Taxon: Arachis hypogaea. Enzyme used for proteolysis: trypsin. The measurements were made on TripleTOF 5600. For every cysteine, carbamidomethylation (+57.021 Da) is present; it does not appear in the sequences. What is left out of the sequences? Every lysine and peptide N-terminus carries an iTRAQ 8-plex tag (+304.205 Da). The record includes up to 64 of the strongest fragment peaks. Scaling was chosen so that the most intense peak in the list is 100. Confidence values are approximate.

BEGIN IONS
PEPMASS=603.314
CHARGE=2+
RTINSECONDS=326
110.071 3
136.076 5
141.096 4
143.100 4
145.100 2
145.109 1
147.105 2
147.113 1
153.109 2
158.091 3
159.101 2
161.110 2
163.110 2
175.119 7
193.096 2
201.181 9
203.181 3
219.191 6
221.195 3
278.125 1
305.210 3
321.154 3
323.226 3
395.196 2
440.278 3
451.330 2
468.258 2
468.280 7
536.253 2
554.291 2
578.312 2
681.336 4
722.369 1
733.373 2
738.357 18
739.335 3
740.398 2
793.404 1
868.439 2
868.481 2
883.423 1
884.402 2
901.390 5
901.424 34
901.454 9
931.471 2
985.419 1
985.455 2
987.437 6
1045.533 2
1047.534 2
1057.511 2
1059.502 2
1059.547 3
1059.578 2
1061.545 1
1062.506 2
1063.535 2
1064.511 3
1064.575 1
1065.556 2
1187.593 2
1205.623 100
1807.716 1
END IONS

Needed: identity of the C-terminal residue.
Arginine, symbol R.

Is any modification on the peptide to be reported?
None.

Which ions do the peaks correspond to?
y1 (175.119) | y7 (681.336) | y8 (738.357) | b1 (468.280) | b5 (740.398) | b7 (868.439) | y1-NH3 (158.091) | y2-NH3 (321.154) | y5-NH3 (536.253) | b5-H2O (722.369) | b6-H2O (793.404) | a1 (440.278) | precursor (1205.623) | Imm-Y (136.076)

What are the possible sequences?
YGGASAGYR
Estimated probability: 0.99
Competing matches: none in contention

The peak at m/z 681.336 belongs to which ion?
At m/z 681.336: y7, corresponding to the last 7 residues (GASAGYR), charge 1+.